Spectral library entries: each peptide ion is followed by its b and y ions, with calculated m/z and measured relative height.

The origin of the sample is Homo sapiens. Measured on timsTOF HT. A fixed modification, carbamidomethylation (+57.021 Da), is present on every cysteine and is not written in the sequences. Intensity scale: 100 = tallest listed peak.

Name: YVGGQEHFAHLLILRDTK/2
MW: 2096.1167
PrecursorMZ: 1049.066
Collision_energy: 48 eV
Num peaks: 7
519.289 52 y4
632.373 100 y5
771.342 39 b7
858.541 52 y7
918.410 34 b8
1179.721 33 y10
1465.759 55 b13

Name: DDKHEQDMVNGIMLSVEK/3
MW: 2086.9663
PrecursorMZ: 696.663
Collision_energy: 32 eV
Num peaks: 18
434.675 43 b7 2+
500.195 92 b8 2+
549.730 58 b9 2+
575.340 80 y5
606.751 74 b10 2+
625.258 41 b5
635.262 100 b11 2+
691.804 37 b12 2+
706.380 28 y6
732.365 22 y13 2+
757.324 55 b13 2+
819.464 78 y7
857.382 40 b15 2+
868.343 27 b7
876.486 48 y8
971.438 76 b17 2+
990.529 39 y9
1269.516 27 b11

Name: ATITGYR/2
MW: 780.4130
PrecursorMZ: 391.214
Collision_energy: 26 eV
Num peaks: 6
338.182 17 y2
387.224 5 b4
395.204 45 y3
496.251 100 y4
609.336 67 y5
710.383 18 y6

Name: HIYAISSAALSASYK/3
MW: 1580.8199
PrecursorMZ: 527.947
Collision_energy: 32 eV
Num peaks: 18
251.150 16 b2
310.176 15 y2
397.208 41 y3
414.214 36 b3
457.740 14 b9 2+
468.245 11 y4
485.251 100 b4
555.277 74 y5
598.335 24 b5
668.361 46 y6
685.367 7 b6
739.398 27 y7
772.399 11 b7
810.436 8 y8
843.436 8 b8
897.468 18 y9
914.473 20 b9
984.500 8 y10

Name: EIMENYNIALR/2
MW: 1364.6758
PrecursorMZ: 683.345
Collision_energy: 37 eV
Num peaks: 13
243.134 24 b2
288.203 27 y2
359.240 86 y3
374.174 36 b3
472.324 44 y4
503.217 28 b4
586.367 91 y5
749.430 94 y6
780.323 34 b6
863.473 100 y7
894.366 24 b7
992.516 71 y8
1123.556 55 y9

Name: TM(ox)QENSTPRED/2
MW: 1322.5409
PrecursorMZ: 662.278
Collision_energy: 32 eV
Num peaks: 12
249.090 44 b2
377.149 56 b3
506.192 50 b4
516.241 92 y4
617.289 51 y5
620.234 25 b5
704.321 43 y6
707.266 54 b6
808.314 29 b7
818.364 45 y7
947.406 28 y8
1075.465 100 y9

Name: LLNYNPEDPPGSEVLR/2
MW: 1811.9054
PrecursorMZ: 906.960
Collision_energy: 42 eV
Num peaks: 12
341.218 80 b3
504.282 66 b4
603.346 76 y5
618.325 80 b5
660.367 54 y6
757.420 35 y7
854.473 100 y8
959.447 71 b8
969.500 50 y9
1195.595 49 y11
1309.638 50 y12
1472.702 44 y13